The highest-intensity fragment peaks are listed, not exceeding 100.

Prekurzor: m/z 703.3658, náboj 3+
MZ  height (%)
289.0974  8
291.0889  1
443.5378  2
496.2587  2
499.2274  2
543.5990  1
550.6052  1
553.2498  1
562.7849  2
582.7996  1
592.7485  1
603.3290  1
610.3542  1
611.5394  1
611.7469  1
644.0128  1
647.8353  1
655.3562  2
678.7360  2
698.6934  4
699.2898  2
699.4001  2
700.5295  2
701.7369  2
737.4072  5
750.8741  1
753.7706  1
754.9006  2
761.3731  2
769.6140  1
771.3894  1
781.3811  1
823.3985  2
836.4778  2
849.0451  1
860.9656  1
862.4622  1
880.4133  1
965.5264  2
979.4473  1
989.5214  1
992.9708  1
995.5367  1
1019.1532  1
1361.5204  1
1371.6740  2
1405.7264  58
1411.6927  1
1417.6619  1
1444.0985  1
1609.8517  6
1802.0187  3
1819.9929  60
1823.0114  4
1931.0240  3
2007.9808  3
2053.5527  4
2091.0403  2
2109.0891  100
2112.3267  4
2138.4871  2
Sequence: C[Carbamidomethyl]QPLTK[hydroxyisobutyryl]ESLEVQIHPSR
Match confidence: probable, 90%
Mass error: +1.1 ppm | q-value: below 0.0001 | Protein's organism: Mus musculus | Order not fixed by the main ion series: C1-Q2, P3-L4, E7-L9, Q12-I13, H14-R17
Identified fragments: y4 (496.2587), y6 +QI (737.4072), y7 +V (836.4778), y8 +E (965.5264), y11++ +ESL (647.8353), y12++ +K[hydroxyisobutyryl] (754.9006), y13 +T (1609.8517), y15 +PL (1819.9929), b2 +C[Carbamidomethyl]Q (289.0974), b4 +PL (499.2274), b11 (1371.6740), y16-NH3 (1931.0240)

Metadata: This sample is of Mus musculus origin. Sample details: material: kidney. The proteins were cleaved with trypsin. What were the spectra measured on? timsTOF Pro. Fragment peaks have been charge-reduced to 1+ wherever their charge could be determined.